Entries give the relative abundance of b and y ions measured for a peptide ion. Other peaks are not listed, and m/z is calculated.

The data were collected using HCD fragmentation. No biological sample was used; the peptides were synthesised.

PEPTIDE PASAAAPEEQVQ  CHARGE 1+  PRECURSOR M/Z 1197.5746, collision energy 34
> m/z: 147.076, rel: 30, ann: y1
> m/z: 169.097, rel: 36, ann: b2
> m/z: 246.145, rel: 19, ann: y2
> m/z: 256.129, rel: 56, ann: b3
> m/z: 327.166, rel: 60, ann: b4
> m/z: 374.203, rel: 11, ann: y3
> m/z: 398.203, rel: 100, ann: b5
> m/z: 469.241, rel: 81, ann: b6
> m/z: 503.246, rel: 5, ann: y4
> m/z: 695.336, rel: 11, ann: b8
> m/z: 729.341, rel: 86, ann: y6
> m/z: 800.378, rel: 15, ann: y7
> m/z: 824.378, rel: 12, ann: b9
> m/z: 952.437, rel: 13, ann: b10
> m/z: 1051.505, rel: 6, ann: b11

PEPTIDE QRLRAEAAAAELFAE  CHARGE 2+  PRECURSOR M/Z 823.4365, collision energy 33
> m/z: 148.060, rel: 21, ann: y1
> m/z: 285.167, rel: 3, ann: b2
> m/z: 366.166, rel: 5, ann: y3
> m/z: 448.757, rel: 5, ann: b8++
> m/z: 484.275, rel: 9, ann: b9++
> m/z: 519.794, rel: 9, ann: b10++
> m/z: 584.315, rel: 100, ann: b11++
> m/z: 640.857, rel: 63, ann: b12++
> m/z: 679.330, rel: 3, ann: y6
> m/z: 714.391, rel: 55, ann: b13++
> m/z: 749.910, rel: 31, ann: b14++
> m/z: 754.432, rel: 3, ann: b6
> m/z: 759.407, rel: 11, ann: y14++
> m/z: 1167.623, rel: 6, ann: b11
> m/z: 1361.706, rel: 4, ann: y13

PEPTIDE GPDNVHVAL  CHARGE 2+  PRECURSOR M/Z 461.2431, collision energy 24
> m/z: 132.102, rel: 69, ann: y1
> m/z: 155.081, rel: 45, ann: b2
> m/z: 203.139, rel: 68, ann: y2
> m/z: 270.108, rel: 43, ann: b3
> m/z: 302.207, rel: 13, ann: y3
> m/z: 310.643, rel: 19, ann: b6++
> m/z: 360.177, rel: 41, ann: b7++
> m/z: 384.151, rel: 22, ann: b4
> m/z: 395.696, rel: 92, ann: b8++
> m/z: 432.732, rel: 100, ann: y8++
> m/z: 439.266, rel: 37, ann: y4
> m/z: 538.335, rel: 24, ann: y5
> m/z: 620.279, rel: 47, ann: b6
> m/z: 652.378, rel: 24, ann: y6
> m/z: 719.347, rel: 55, ann: b7
> m/z: 767.405, rel: 99, ann: y7
> m/z: 790.384, rel: 49, ann: b8

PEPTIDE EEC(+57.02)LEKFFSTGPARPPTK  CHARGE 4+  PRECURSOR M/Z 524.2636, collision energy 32
> m/z: 147.113, rel: 20, ann: y1
> m/z: 248.160, rel: 1, ann: y2
> m/z: 256.157, rel: 3, ann: y7+++
> m/z: 259.092, rel: 8, ann: b2
> m/z: 337.858, rel: 2, ann: y10+++
> m/z: 345.213, rel: 1, ann: y3
> m/z: 383.732, rel: 54, ann: y7++
> m/z: 386.880, rel: 3, ann: y11+++
> m/z: 412.243, rel: 65, ann: y8++
> m/z: 419.123, rel: 4, ann: b3
> m/z: 442.266, rel: 18, ann: y4
> m/z: 462.767, rel: 52, ann: y9++
> m/z: 478.602, rel: 30, ann: y13+++
> m/z: 506.283, rel: 100, ann: y10++
> m/z: 521.616, rel: 11, ann: y14+++
> m/z: 559.310, rel: 29, ann: y15+++
> m/z: 579.817, rel: 47, ann: y11++
> m/z: 598.367, rel: 3, ann: y5
> m/z: 612.654, rel: 46, ann: y16+++
> m/z: 653.351, rel: 28, ann: y12++
> m/z: 655.668, rel: 6, ann: y17+++
> m/z: 669.404, rel: 7, ann: y6
> m/z: 717.399, rel: 11, ann: y13++
> m/z: 766.457, rel: 24, ann: y7
> m/z: 781.920, rel: 7, ann: y14++
> m/z: 789.345, rel: 2, ann: b6
> m/z: 823.478, rel: 27, ann: y8
> m/z: 924.526, rel: 4, ann: y9
> m/z: 1011.558, rel: 5, ann: y10

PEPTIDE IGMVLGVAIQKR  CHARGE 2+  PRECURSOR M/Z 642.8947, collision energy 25
> m/z: 171.113, rel: 2, ann: b2
> m/z: 175.119, rel: 9, ann: y1
> m/z: 302.153, rel: 29, ann: b3
> m/z: 303.214, rel: 3, ann: y2
> m/z: 386.245, rel: 2, ann: y7++
> m/z: 401.222, rel: 40, ann: b4
> m/z: 431.272, rel: 7, ann: y3
> m/z: 442.787, rel: 14, ann: y8++
> m/z: 492.322, rel: 22, ann: y9++
> m/z: 514.306, rel: 16, ann: b5
> m/z: 544.357, rel: 10, ann: y4
> m/z: 557.842, rel: 20, ann: y10++
> m/z: 571.327, rel: 7, ann: b6
> m/z: 586.353, rel: 27, ann: y11++
> m/z: 615.394, rel: 34, ann: y5
> m/z: 670.396, rel: 7, ann: b7
> m/z: 714.462, rel: 15, ann: y6
> m/z: 741.433, rel: 6, ann: b8
> m/z: 771.484, rel: 100, ann: y7
> m/z: 854.517, rel: 1, ann: b9
> m/z: 884.568, rel: 64, ann: y8
> m/z: 982.575, rel: 2, ann: b10
> m/z: 983.636, rel: 10, ann: y9
> m/z: 1110.670, rel: 1, ann: b11
> m/z: 1114.677, rel: 1, ann: y10
> m/z: 1171.698, rel: 3, ann: y11

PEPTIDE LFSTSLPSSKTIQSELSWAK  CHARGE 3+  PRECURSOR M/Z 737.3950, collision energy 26
> m/z: 147.113, rel: 6, ann: y1
> m/z: 218.150, rel: 5, ann: y2
> m/z: 261.160, rel: 28, ann: b2
> m/z: 348.192, rel: 9, ann: b3
> m/z: 575.311, rel: 4, ann: b11++
> m/z: 604.345, rel: 4, ann: y5
> m/z: 649.356, rel: 4, ann: b6
> m/z: 732.888, rel: 4, ann: y13++
> m/z: 733.388, rel: 9, ann: y6
> m/z: 781.415, rel: 100, ann: y14++
> m/z: 820.420, rel: 9, ann: y7
> m/z: 837.957, rel: 16, ann: y15++
> m/z: 881.473, rel: 23, ann: y16++
> m/z: 903.978, rel: 7, ann: b17++
> m/z: 920.472, rel: 4, ann: b9
> m/z: 931.997, rel: 18, ann: y17++
> m/z: 948.479, rel: 14, ann: y8
> m/z: 975.513, rel: 98, ann: y18++
> m/z: 1049.047, rel: 11, ann: y19++
> m/z: 1061.563, rel: 4, ann: y9
> m/z: 1162.610, rel: 4, ann: y10

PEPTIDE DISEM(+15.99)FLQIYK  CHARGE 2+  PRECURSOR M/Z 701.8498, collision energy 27
> m/z: 147.113, rel: 42, ann: y1
> m/z: 229.118, rel: 77, ann: b2
> m/z: 310.176, rel: 84, ann: y2
> m/z: 316.150, rel: 19, ann: b3
> m/z: 406.239, rel: 1, ann: y6++
> m/z: 423.260, rel: 46, ann: y3
> m/z: 445.193, rel: 7, ann: b4
> m/z: 479.757, rel: 26, ann: y7++
> m/z: 544.278, rel: 5, ann: y8++
> m/z: 551.319, rel: 56, ann: y4
> m/z: 587.794, rel: 44, ann: y9++
> m/z: 592.228, rel: 8, ann: b5
> m/z: 644.336, rel: 3, ann: y10++
> m/z: 664.403, rel: 38, ann: y5
> m/z: 739.297, rel: 10, ann: b6
> m/z: 811.471, rel: 56, ann: y6
> m/z: 852.381, rel: 6, ann: b7
> m/z: 958.507, rel: 60, ann: y7
> m/z: 980.439, rel: 6, ann: b8
> m/z: 1087.549, rel: 24, ann: y8
> m/z: 1093.523, rel: 8, ann: b9
> m/z: 1174.581, rel: 100, ann: y9
> m/z: 1256.587, rel: 2, ann: b10

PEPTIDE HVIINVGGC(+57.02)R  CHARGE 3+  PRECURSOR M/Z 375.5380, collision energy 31
> m/z: 168.078, rel: 1, ann: y2++
> m/z: 175.119, rel: 16, ann: y1
> m/z: 196.589, rel: 3, ann: y3++
> m/z: 225.100, rel: 2, ann: y4++
> m/z: 232.155, rel: 1, ann: b4++
> m/z: 237.135, rel: 34, ann: b2
> m/z: 335.150, rel: 7, ann: y2
> m/z: 338.711, rel: 1, ann: b6++
> m/z: 350.219, rel: 58, ann: b3
> m/z: 392.171, rel: 30, ann: y3
> m/z: 449.193, rel: 100, ann: y4
> m/z: 463.303, rel: 23, ann: b4
> m/z: 548.261, rel: 13, ann: y5
> m/z: 577.346, rel: 23, ann: b5
> m/z: 662.304, rel: 3, ann: y6

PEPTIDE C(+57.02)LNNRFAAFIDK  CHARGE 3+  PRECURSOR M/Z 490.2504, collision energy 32
> m/z: 147.113, rel: 76, ann: y1
> m/z: 262.140, rel: 68, ann: y2
> m/z: 274.122, rel: 12, ann: b2
> m/z: 297.168, rel: 6, ann: y5++
> m/z: 329.658, rel: 7, ann: b5++
> m/z: 375.224, rel: 23, ann: y3
> m/z: 403.192, rel: 11, ann: b6++
> m/z: 438.711, rel: 8, ann: b7++
> m/z: 474.229, rel: 10, ann: b8++
> m/z: 522.292, rel: 16, ann: y4
> m/z: 541.293, rel: 15, ann: y9++
> m/z: 593.329, rel: 17, ann: y5
> m/z: 598.315, rel: 100, ann: y10++
> m/z: 604.306, rel: 9, ann: b10++
> m/z: 654.857, rel: 36, ann: y11++
> m/z: 664.366, rel: 14, ann: y6
> m/z: 947.452, rel: 11, ann: b8
> m/z: 1094.520, rel: 7, ann: b9

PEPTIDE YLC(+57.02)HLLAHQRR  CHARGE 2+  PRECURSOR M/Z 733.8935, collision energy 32
> m/z: 175.119, rel: 100, ann: y1
> m/z: 437.185, rel: 18, ann: b3
> m/z: 515.805, rel: 25, ann: y8++
> m/z: 574.244, rel: 16, ann: b4
> m/z: 595.820, rel: 27, ann: y9++
> m/z: 596.338, rel: 24, ann: y4
> m/z: 687.328, rel: 43, ann: b5
> m/z: 800.412, rel: 29, ann: b6
> m/z: 871.449, rel: 40, ann: b7
> m/z: 1292.668, rel: 27, ann: b10

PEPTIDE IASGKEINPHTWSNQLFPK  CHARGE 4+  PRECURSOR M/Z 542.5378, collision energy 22
> m/z: 147.113, rel: 7, ann: y1
> m/z: 185.128, rel: 34, ann: b2
> m/z: 244.166, rel: 15, ann: y2
> m/z: 316.692, rel: 3, ann: y5++
> m/z: 391.234, rel: 18, ann: y3
> m/z: 407.227, rel: 3, ann: b8++
> m/z: 445.567, rel: 2, ann: b12+++
> m/z: 504.318, rel: 20, ann: y4
> m/z: 510.269, rel: 4, ann: y8++
> m/z: 512.592, rel: 8, ann: b14+++
> m/z: 555.278, rel: 10, ann: b15+++
> m/z: 632.377, rel: 7, ann: y5
> m/z: 632.664, rel: 4, ann: y16+++
> m/z: 661.674, rel: 100, ann: y17+++
> m/z: 674.346, rel: 7, ann: b18+++
> m/z: 685.353, rel: 56, ann: y18+++
> m/z: 711.362, rel: 13, ann: b13++
> m/z: 768.384, rel: 10, ann: b14++
> m/z: 832.413, rel: 12, ann: b15++

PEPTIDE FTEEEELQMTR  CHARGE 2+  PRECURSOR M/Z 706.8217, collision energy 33
> m/z: 175.119, rel: 30, ann: y1
> m/z: 249.123, rel: 36, ann: b2
> m/z: 276.167, rel: 21, ann: y2
> m/z: 378.166, rel: 9, ann: b3
> m/z: 407.207, rel: 40, ann: y3
> m/z: 507.209, rel: 7, ann: b4
> m/z: 518.242, rel: 10, ann: y8++
> m/z: 535.266, rel: 55, ann: y4
> m/z: 636.251, rel: 3, ann: b5
> m/z: 648.350, rel: 59, ann: y5
> m/z: 765.294, rel: 2, ann: b6
> m/z: 777.392, rel: 60, ann: y6
> m/z: 906.435, rel: 73, ann: y7
> m/z: 1035.478, rel: 82, ann: y8
> m/z: 1164.520, rel: 100, ann: y9
> m/z: 1265.568, rel: 22, ann: y10